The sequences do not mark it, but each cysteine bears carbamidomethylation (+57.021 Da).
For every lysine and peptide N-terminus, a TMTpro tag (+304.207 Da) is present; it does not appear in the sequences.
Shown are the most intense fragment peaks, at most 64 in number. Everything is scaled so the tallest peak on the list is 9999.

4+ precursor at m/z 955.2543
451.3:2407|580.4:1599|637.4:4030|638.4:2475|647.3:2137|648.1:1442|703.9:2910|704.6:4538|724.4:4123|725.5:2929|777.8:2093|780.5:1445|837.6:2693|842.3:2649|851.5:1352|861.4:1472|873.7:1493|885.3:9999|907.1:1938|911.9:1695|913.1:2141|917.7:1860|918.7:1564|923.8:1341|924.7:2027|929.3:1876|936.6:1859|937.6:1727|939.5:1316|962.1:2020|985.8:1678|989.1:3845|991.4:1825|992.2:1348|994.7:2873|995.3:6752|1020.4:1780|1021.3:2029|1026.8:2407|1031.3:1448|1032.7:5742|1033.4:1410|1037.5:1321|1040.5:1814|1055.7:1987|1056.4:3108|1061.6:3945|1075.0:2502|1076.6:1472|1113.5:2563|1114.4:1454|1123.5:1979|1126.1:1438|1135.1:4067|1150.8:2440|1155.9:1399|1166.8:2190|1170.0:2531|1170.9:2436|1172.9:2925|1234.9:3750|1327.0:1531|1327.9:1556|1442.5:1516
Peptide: KNNQSIIFENNQADLENATEVLSGYLER (0.99)
Modifications: only the fixed ones; Calculated mass: 3816.9779 Da; Explained intensity: 21%; Bonds covered: 13 of 27; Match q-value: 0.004; Source protein: E3 ubiquitin-protein ligase ARIH1 (ARIH1, Q9Y4X5); Protein positions: 484-511; Neutral mass: 3816.988 Da; Residues the ladder does not order: K1-N2, N3-F8, N10-Q12, E16-A18, T19-E20, Y25-R28
Identified fragments:
451.3:2407 = n/a|580.4:1599 = y4|637.4:4030 = y5|638.4:2475 = n/a|647.3:2137 = n/a|648.1:1442 = n/a|703.9:2910 = n/a|704.6:4538 = n/a|724.4:4123 = y6|725.5:2929 = n/a|777.8:2093 = b8^2|780.5:1445 = n/a|837.6:2693 = y7|842.3:2649 = b9^2|851.5:1352 = b2|861.4:1472 = n/a|873.7:1493 = n/a|885.3:9999 = n/a|907.1:1938 = n/a|911.9:1695 = n/a|913.1:2141 = n/a|917.7:1860 = n/a|918.7:1564 = n/a|923.8:1341 = n/a|924.7:2027 = n/a|929.3:1876 = n/a|936.6:1859 = y8|937.6:1727 = n/a|939.5:1316 = n/a|962.1:2020 = n/a|985.8:1678 = n/a|989.1:3845 = n/a|991.4:1825 = n/a|992.2:1348 = n/a|994.7:2873 = n/a|995.3:6752 = n/a|1020.4:1780 = b12^2|1021.3:2029 = n/a|1026.8:2407 = n/a|1031.3:1448 = n/a|1032.7:5742 = n/a|1033.4:1410 = n/a|1037.5:1321 = n/a|1040.5:1814 = n/a|1055.7:1987 = b13^2|1056.4:3108 = n/a|1061.6:3945 = n/a|1075.0:2502 = n/a|1076.6:1472 = n/a|1113.5:2563 = b14^2|1114.4:1454 = n/a|1123.5:1979 = n/a|1126.1:1438 = n/a|1135.1:4067 = n/a|1150.8:2440 = n/a|1155.9:1399 = n/a|1166.8:2190 = y10|1170.0:2531 = b15^2|1170.9:2436 = n/a|1172.9:2925 = n/a|1234.9:3750 = n/a|1327.0:1531 = b18^2|1327.9:1556 = n/a|1442.5:1516 = n/a

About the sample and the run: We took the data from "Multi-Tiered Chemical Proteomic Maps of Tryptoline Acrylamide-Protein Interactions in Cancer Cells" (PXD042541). The sample was prepared from Homo sapiens. The sample: strain: Ramos; material: cells. Protein digestion was performed with trypsin. Fragmentation was carried out by CID. Fragments were measured at unit resolution, so match them within 0.5 m/z.